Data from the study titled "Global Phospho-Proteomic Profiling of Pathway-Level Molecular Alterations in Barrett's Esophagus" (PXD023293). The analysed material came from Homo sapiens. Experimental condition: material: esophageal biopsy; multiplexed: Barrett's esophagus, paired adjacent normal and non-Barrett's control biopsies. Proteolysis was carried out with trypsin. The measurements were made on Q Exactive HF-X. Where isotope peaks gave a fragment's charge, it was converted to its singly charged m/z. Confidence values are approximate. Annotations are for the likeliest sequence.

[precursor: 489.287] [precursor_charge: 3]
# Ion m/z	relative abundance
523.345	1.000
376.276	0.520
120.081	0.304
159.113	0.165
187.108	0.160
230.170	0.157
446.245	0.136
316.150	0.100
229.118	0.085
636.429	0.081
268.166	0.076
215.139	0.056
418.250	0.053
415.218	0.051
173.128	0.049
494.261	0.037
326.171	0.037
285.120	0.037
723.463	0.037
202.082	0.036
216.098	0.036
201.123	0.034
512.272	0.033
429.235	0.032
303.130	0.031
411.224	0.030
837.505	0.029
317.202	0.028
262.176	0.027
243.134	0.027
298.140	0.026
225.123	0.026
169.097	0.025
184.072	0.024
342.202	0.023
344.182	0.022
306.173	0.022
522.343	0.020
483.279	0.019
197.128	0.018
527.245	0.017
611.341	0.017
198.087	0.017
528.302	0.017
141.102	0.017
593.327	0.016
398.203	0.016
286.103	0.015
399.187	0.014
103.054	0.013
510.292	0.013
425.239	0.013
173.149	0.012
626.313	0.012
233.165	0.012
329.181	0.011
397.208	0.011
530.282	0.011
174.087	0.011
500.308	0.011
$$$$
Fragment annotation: 120.08 immonium F, 159.11 a2, 169.10 b2-H2O, 173.13 int(SL-CO), 174.09 int(NS-CO), 184.07 int(NS-H2O), 187.11 b2, 197.13 int(LT-H2O), 198.09 int(TN-H2O), 201.12 int(SL), 202.08 int(NS), 215.14 int(LT), 216.10 int(TN), 225.12 int(EL-H2O), 229.12 int(VE), 230.17 tag ion, 243.13 int(EL), 262.18 y2²⁺, 268.17 b3-H2O, 285.12 int(TNS-H2O), 298.14 int(SVE-H2O), 303.13 int(TNS), 316.15 int(SVE), 326.17 int(ELT-H2O), 329.18 int(LTN), 342.20 int(VEL), 344.18 int(ELT), 376.28 y1, 397.21 b4-H2O, 415.22 b4, 429.24 int(SVEL), 483.28 precursor-H2O³⁺, 500.31 a5, 510.29 b5-H2O, 523.35 y2, 528.30 b5, 611.34 b6-H2O, 636.43 y3, 723.46 y4, 837.51 y5
Likeliest peptide: VSVELTNSLFK[TMT6plex]
Match confidence: 0.99
PTMs: a TMT 6/10/11-plex tag on K11; Molecular formula: C64[13C]4H113N14[15N]O20; Intensity explained: 87%; Backbone bonds with an ion: 8 of 10; Taxon: Homo sapiens; Observed mass: 1464.839 Da